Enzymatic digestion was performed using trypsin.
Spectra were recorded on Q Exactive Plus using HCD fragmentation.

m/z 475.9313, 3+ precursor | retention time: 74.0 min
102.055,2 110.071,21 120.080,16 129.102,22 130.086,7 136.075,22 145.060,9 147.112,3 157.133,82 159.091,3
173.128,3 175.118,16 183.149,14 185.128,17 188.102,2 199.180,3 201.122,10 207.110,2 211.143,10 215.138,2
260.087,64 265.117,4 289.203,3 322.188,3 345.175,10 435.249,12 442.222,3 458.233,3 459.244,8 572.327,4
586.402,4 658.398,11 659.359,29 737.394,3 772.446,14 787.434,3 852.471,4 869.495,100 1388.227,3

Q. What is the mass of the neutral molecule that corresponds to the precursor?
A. First m/z − 1.00728, then × 3: 1424.772 Da.

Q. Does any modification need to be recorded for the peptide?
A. Modifications to report: none.

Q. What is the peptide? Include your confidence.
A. AISGDIPLSIHFR - 99%

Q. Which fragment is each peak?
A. 110.07 Imm-H | 120.08 Imm-F | 145.06 internal SG | 157.13 a2 | 173.13 internal IS-CO | 175.12 y1 | 183.15 internal IP-CO | 185.13 b2 | 201.12 internal IS | 211.14 internal IP | 260.09 internal SGD | 322.19 y2 | 435.25 y7²⁺ | 442.22 y3-NH3 | 459.24 y3 | 572.33 y4 | 659.36 y5 | 772.45 y6 | 852.47 y7-NH3 | 869.50 y7

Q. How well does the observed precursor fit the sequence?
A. Computed m/z 475.9331, giving -3.9 ppm error.

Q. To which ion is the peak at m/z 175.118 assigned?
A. At m/z 175.118 the ion is y1, which denotes the last residue (R), charge 1+.

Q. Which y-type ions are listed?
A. y1, y2, y3, y4, y5, y6 and y7.

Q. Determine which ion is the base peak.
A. m/z 869.495 is labelled y7, which refers to the last 7 residues (PLSIHFR), charge 1+.